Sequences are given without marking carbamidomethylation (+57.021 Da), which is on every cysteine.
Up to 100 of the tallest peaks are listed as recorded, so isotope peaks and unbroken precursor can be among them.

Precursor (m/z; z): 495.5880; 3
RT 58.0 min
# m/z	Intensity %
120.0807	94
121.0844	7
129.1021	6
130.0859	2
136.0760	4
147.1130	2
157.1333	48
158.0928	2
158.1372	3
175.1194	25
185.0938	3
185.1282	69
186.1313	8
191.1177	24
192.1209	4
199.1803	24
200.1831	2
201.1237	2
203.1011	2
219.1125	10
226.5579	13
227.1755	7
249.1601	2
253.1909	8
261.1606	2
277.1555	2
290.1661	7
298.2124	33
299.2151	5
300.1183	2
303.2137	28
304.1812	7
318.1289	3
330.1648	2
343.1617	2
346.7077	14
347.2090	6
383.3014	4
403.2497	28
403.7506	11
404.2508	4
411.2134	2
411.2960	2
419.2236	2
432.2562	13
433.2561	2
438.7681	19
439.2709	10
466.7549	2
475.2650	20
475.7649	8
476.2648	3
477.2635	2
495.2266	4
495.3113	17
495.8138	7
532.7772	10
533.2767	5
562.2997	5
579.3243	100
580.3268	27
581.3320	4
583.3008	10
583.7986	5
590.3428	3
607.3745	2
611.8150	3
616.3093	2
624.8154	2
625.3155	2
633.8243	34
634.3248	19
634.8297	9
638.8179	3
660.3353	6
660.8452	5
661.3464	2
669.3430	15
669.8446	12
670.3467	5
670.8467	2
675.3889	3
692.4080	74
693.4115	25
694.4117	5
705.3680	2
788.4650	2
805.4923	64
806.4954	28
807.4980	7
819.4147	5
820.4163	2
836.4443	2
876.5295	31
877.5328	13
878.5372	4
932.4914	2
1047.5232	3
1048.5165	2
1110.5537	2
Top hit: FATTDLNDLYRR 99%
Explained intensity: 31% | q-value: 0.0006 | Measured neutral mass: 1483.742 Da | Order not fixed by the main ion series: N7-R11
Assignments: immonium F (120.0807), immonium F iso1 (121.0844), immonium Y (136.0760), y1-17 (158.0928), y1 (175.1194), a2 (191.1177), a2 iso1 (192.1209), b2 (219.1125), internal TTD-18 (300.1183), internal TTD (318.1289), internal TDL (330.1648), internal DLN (343.1617), internal LYR (433.2561), y7-17^2 (466.7549), y7^2 (475.2650), y7^2 iso1 (475.7649), y7^2 iso2 (476.2648), y8^2 (532.7772), y8^2 iso1 (533.2767), y9^2 (583.3008), y9^2 iso1 (583.7986), y4-17 (590.3428), y10-18^2 (624.8154), y10-18^2 iso1 (625.3155), y10^2 (633.8243), y10^2 iso1 (634.3248), y10^2 iso2 (634.8297), y11-18^2 (660.3353), y11^2 (669.3430), y11^2 iso1 (669.8446), y11^2 iso2 (670.3467), y11^2 iso3 (670.8467), y5-17 (705.3680), y6-17 (819.4147), y6-17 iso1 (820.4163), y6 (836.4443), y7-17 (932.4914), y8-17 (1047.5232)

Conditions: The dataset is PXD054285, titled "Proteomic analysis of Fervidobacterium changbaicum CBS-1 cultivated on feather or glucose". In terms of species, the sample is from Fervidobacterium changbaicum. Recorded for this sample: strain: CBS-1; genome: CP026721. Protease for the digest: trypsin. Spectra were acquired on Orbitrap Exploris 480.